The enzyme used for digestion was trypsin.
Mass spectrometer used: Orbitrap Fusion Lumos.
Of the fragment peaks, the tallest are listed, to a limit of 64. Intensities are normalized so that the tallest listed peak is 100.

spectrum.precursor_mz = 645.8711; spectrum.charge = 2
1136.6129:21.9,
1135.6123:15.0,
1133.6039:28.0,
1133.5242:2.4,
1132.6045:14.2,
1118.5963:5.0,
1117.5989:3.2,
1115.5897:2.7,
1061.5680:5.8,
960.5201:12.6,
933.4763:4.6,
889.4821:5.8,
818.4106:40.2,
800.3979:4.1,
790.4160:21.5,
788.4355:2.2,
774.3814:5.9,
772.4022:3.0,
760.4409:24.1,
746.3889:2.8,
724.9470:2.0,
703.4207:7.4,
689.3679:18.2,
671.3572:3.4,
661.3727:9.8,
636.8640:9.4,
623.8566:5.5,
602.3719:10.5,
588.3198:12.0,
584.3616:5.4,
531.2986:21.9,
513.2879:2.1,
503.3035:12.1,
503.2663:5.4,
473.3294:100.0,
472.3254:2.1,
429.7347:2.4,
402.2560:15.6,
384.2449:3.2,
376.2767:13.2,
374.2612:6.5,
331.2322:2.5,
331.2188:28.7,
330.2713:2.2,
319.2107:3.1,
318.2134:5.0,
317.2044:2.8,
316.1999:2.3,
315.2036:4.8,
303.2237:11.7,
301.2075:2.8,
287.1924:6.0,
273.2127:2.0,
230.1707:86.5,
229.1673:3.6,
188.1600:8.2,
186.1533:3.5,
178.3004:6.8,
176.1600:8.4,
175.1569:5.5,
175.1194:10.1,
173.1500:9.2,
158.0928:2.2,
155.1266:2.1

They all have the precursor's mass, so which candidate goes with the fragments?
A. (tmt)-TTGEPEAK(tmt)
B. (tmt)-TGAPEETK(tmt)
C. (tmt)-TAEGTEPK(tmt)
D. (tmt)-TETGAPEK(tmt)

C = (tmt)-TAEGTEPK(tmt).

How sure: secure
Interpreted peaks: 376.2767 y1; 473.3294 y2; 602.3719 y3; 703.4207 y4; 760.4409 y5; 889.4821 y6; 960.5201 y7; 331.2188 b1; 402.2560 b2; 531.2986 b3; 588.3198 b4; 689.3679 b5; 818.4106 b6; 584.3616 y3-H2O; 384.2449 b2-H2O; 513.2879 b3-H2O; 671.3572 b5-H2O; 800.3979 b6-H2O; 303.2237 a1; 374.2612 a2; 503.3035 a3; 661.3727 a5; 790.4160 a6; 636.8640 prec-H2O++; 230.1707 tag ion